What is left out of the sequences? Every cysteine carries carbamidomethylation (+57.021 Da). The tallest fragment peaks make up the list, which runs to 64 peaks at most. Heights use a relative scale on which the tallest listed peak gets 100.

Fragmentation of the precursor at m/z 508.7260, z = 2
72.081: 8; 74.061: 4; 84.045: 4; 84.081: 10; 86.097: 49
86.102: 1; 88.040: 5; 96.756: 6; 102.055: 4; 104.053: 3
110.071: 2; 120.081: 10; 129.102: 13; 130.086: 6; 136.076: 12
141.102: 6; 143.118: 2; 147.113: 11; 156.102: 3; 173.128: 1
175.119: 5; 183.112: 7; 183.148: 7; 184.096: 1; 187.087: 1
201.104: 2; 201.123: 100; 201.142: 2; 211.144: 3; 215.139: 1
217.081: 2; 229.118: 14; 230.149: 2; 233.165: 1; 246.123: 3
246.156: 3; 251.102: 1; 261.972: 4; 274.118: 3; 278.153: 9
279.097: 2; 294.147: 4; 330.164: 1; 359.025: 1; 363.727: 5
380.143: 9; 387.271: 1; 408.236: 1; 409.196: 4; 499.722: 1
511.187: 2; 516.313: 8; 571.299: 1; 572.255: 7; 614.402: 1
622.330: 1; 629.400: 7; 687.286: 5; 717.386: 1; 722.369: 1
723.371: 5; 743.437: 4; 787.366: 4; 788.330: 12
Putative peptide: DLTDYMMK
Confidence: 99%
Modifications: none
Chemical formula: C43H69N9O15S2
Calculated monoisotopic mass: 1015.4355 Da
Precursor mass error: +2.0 ppm
Intensity explained: 67%
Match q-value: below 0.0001
Neutral mass: 1015.437 Da
Order not fixed by the main ion series: D1-L2
What each peak is: 74.061 = imm T, 84.081 = imm K-NH3, 86.097 = imm L/I, 88.040 = a1, 104.053 = imm M, 129.102 = y1-H2O, 130.086 = y1-NH3, 136.076 = imm Y, 147.113 = y1, 201.123 = a2, 215.139 = internal-LT, 217.081 = internal-TD, 229.118 = b2, 251.102 = internal-DY-CO, 278.153 = y2, 279.097 = internal-DY, 330.164 = b3, 380.143 = internal-TDY, 409.196 = y3, 499.722 = prec-H2O++, 511.187 = internal-TDYM, 572.255 = y4, 687.286 = y5, 788.330 = y6

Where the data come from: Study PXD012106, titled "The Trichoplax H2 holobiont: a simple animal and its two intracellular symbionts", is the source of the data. Species: Trichoplax sp. H2. Recorded for this sample: material: whole animals. Digestion was done with trypsin. Instrument and fragmentation method: Q Exactive, HCD.